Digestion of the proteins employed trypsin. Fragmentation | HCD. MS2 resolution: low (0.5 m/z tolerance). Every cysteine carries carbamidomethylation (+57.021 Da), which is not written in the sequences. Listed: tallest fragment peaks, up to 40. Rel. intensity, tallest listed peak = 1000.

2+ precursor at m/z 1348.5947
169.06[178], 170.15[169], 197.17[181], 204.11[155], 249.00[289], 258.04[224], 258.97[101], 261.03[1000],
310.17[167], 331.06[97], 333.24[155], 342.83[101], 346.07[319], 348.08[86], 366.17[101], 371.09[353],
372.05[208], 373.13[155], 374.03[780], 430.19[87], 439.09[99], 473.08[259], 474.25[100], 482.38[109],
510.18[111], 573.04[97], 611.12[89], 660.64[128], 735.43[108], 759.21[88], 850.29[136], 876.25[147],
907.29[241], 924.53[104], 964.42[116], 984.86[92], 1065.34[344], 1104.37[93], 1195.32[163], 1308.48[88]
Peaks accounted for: 204.11 (b1); 258.04 (y2-18); 261.03 (b2); 346.07 (a3); 373.13 (y3); 374.03 (b3); 473.08 (b4); 850.29 (y7); 907.29 (y8); 964.42 (b9-18); 1065.34 (y10); 1308.48 (y12)
Candidate sequences:
- [Carbamyl]-CGLVPVLAENYENEGTGCTDTPEK 40%
- another sequence or form 60%